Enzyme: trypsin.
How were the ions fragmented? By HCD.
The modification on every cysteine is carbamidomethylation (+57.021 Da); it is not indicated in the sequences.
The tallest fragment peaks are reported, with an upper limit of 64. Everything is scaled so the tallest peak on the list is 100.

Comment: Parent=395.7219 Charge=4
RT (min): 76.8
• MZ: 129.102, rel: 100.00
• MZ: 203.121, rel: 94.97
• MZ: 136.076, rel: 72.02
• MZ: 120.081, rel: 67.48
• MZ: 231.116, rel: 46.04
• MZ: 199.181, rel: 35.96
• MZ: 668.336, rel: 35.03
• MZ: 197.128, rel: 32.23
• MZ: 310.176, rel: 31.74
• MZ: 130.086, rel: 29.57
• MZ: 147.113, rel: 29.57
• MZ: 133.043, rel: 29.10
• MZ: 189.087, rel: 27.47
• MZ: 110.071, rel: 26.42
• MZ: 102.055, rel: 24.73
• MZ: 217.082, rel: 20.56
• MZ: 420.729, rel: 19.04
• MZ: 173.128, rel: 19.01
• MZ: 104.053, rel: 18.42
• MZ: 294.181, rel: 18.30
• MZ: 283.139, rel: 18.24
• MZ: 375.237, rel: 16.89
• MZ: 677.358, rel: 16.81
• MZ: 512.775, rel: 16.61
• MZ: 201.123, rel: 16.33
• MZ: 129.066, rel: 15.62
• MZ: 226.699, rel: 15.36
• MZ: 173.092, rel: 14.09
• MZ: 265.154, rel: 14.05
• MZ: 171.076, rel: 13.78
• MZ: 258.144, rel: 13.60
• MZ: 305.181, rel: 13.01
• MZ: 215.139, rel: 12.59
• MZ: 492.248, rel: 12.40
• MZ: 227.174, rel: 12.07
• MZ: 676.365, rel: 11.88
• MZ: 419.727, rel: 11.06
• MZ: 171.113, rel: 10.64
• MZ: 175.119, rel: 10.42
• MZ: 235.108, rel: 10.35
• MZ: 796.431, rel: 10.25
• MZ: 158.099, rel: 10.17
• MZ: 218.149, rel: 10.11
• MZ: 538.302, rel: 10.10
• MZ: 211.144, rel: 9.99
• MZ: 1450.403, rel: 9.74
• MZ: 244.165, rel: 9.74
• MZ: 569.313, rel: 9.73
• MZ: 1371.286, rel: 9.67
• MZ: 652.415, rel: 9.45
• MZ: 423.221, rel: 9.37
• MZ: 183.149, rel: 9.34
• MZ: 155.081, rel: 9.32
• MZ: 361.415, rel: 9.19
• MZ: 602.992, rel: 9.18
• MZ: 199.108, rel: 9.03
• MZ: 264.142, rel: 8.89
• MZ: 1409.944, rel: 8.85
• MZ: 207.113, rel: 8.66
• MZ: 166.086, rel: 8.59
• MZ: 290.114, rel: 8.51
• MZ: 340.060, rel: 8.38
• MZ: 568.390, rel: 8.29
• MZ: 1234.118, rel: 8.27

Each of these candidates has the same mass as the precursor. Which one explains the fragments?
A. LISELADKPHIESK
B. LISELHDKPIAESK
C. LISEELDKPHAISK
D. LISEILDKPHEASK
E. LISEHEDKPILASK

D, which is LISEILDKPHEASK. b and y ions matched in the spectrum: 5 for A, 5 for B, 4 for C, 8 for D and 5 for E.

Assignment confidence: firm, 98%
Explained peaks: 147.113 -> y1; 305.181 -> y3; 668.336 -> y6; 796.431 -> y7; 512.775 -> y9++; 569.313 -> y10++; 677.358 -> y12++; 227.174 -> b2; 129.102 -> y1-H2O; 130.086 -> y1-NH3; 199.181 -> a2; 102.055 -> immonium E; 110.071 -> immonium H